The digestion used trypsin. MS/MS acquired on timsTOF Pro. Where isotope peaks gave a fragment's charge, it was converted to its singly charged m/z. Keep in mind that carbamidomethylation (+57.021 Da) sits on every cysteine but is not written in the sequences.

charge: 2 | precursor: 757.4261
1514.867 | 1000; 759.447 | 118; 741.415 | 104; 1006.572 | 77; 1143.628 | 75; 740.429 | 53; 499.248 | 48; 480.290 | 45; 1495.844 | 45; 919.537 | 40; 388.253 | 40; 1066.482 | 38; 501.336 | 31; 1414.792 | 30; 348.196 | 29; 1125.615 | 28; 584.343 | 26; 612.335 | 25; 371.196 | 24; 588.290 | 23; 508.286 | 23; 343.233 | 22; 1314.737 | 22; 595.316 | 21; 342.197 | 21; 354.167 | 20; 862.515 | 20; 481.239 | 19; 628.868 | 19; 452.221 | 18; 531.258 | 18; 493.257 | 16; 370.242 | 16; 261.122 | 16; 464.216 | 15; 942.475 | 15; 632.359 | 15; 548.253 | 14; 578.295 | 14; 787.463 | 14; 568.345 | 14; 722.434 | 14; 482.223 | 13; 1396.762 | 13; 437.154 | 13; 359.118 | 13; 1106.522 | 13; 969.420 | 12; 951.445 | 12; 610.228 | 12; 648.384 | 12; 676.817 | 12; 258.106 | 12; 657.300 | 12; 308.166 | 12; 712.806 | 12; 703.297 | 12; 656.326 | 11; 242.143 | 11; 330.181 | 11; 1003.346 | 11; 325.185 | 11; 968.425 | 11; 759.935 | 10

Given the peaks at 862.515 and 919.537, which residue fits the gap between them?
The spacing of 57.022 matches glycine (G), whose residue mass is 57.021.

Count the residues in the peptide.
It has 14 residues.

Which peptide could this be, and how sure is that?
{"VTGLHSGTLQVFVR": "very strong"}

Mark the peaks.
480.290 a5, 508.286 b5, 595.316 b6, 612.335 b12-NH3^2, 628.868 y11^2, 648.384 y5, 862.515 y7, 919.537 y8, 1006.572 y9, 1125.615 y10-H2O, 1143.628 y10, 1396.762 y13-H2O, 1414.792 y13

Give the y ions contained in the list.
y5, y7, y8, y9, y10, y11 and y13.

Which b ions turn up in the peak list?
b5 and b6.

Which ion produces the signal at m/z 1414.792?
Identity of m/z 1414.792: y13 - the last 13 residues (TGLHSGTLQVFVR), charge 1+.